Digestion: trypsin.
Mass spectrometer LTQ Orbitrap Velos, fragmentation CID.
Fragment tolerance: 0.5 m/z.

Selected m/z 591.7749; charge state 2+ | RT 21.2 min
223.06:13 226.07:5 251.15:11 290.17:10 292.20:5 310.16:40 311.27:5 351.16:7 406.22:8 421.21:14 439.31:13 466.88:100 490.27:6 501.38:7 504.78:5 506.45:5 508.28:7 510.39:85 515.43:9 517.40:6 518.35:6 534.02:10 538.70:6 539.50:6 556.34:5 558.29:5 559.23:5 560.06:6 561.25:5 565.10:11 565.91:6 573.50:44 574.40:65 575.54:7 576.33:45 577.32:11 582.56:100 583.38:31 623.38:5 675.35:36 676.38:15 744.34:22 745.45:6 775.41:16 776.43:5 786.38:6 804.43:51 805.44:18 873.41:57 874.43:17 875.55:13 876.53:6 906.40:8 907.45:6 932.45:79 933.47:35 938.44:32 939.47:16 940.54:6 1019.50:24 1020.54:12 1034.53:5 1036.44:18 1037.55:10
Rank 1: YSGAEVHEYK
Estimated probability: 0.99
Modifications: none
Error: -0.0 ppm
Share of listed intensity explained: 70%
Bond coverage: 8 of 9
Measured neutral mass: 1181.535 Da
Labelled peaks: 223.06 a2, 251.15 b2, 290.17 b3-H2O, 292.20 y2-H2O, 310.16 y2, 351.16 a4, 421.21 y3-H2O, 439.31 y3, 466.88 y8(2+), 490.27 b5-H2O, 508.28 b5, 510.39 y9(2+), 558.29 y4-H2O, 559.23 y4-NH3, 576.33 y4, 577.32 y4 isotope, 582.56 prec-H2O(2+), 675.35 y5, 676.38 y5 isotope, 744.34 b7, 745.45 b7 isotope, 786.38 y6-H2O, 804.43 y6, 805.44 y6 isotope, 873.41 b8, 874.43 b8 isotope, 932.45 y8, 933.47 y8 isotope, 1019.50 y9, 1020.54 y9 isotope, 1036.44 b9, 1037.55 b9 isotope